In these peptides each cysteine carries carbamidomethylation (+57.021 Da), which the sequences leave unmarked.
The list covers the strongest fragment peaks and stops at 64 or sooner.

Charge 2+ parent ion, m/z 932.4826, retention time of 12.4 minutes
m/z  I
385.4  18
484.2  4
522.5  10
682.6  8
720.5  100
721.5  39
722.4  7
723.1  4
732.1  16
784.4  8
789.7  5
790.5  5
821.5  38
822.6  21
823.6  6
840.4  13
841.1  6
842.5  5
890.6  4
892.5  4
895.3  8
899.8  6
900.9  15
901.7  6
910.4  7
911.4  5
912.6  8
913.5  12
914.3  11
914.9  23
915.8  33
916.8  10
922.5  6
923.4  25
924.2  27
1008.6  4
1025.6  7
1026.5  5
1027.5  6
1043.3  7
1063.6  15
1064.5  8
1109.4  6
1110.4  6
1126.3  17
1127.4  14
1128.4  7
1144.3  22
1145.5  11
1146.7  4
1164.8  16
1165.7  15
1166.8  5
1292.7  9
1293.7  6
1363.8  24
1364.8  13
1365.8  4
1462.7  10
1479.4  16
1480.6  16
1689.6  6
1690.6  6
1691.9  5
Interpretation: NATDVAQTELTPTHPIR, probability 99%
Mods: none
Chemical formula: C79H130N24O28
Calculated monoisotopic mass: 1862.9486 Da
Mass error: +1.1 ppm
Matched intensity: 57%
Bonds covered: 11 of 16
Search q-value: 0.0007
Stretches of unproven order: N1-A2, E9-L10, P12-T13, P15-R17
Annotated peaks:
mz,ion
720.5,y6
721.5,y6 13C
821.5,y7
923.4,parent-H2O^2
1363.8,y12
1144.3,b11
822.6,y7 13C
385.4,y3
1164.8,y10
732.1,y13^2
1063.6,y9
840.4,y15^2
1364.8,y12 13C
913.5,b9-NH3
1145.5,b11 13C
522.5,y4
1462.7,b14-NH3 or y13
1292.7,y11
912.6,b9-H2O
1064.5,y9 13C
784.4,b8-NH3
1025.6,b10-H2O
1293.7,y11 13C
789.7,y14^2
484.2,b5-NH3
1146.7,y10-H2O

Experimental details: Enzyme: trypsin. Analysis was carried out on LTQ Orbitrap. Low-resolution MS/MS; allow 0.5 m/z on fragment masses.